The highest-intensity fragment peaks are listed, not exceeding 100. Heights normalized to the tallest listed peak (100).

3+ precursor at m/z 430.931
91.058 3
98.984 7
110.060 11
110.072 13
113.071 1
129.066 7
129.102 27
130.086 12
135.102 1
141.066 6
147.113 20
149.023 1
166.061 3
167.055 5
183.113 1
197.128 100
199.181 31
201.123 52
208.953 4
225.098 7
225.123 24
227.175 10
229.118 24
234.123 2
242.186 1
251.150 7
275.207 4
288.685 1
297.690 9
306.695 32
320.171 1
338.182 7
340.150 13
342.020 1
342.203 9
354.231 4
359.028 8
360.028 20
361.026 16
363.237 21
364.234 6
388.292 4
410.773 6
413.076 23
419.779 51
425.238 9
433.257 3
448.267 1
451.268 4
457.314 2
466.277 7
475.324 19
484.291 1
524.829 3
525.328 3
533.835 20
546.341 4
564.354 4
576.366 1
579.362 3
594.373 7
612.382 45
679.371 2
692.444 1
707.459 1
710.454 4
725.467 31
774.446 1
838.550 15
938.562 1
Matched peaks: y1 at 147.113; y2 at 275.207; y3 at 388.292; y4 at 475.324; y5 at 612.382; y5++ at 306.695; y6 at 725.467; y6++ at 363.237; y7 at 838.550; y7++ at 419.779; y9++ at 533.835; b2 at 225.123; b3 at 340.150; y1-H2O at 129.102; y1-NH3 at 130.086; y4-H2O at 457.314; y5-H2O at 594.373; y5-H2O++ at 297.690; y6-H2O at 707.459; y6-H2O++ at 354.231; y7-H2O++ at 410.773; y9-H2O++ at 524.829; a2 at 197.128; internal SL-H2O at 183.113; internal II-CO at 199.181; internal SL at 201.123; internal HS at 225.098; internal II at 227.175; internal LD at 229.118; internal LK at 242.186; internal IH at 251.150; internal IHS-H2O at 320.171; internal IHS at 338.182; internal LDI at 342.203; internal IIH at 364.234; internal IIHS at 451.268; internal HSLK at 466.277; immonium H at 110.072; y9-H2O++ M+1 at 525.328
Best match: [-17.0265]-QLDIIIHSLKK (confident, 99%)
PTMs: cyclisation to pyroglutamate on the N-terminus; Elemental formula: C60H103N15O16; Calculated monoisotopic mass: 1289.7707 Da; Matched intensity: 81%; Bonds covered: 9 of 10; From protein: X-ray repair cross-complementing protein 5 (XRCC5, P13010); Protein positions: 146-156; Taxon: Homo sapiens; Observed mass: 1289.771 Da

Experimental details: The material is from Homo sapiens. The sample: run type: fraction series; strain: Hep3B; material: cells; health: hepatocellular carcinoma; method: Q Exactive, data-dependent LC-MS/MS; fraction: fraction 19. Ions fragmented via HCD.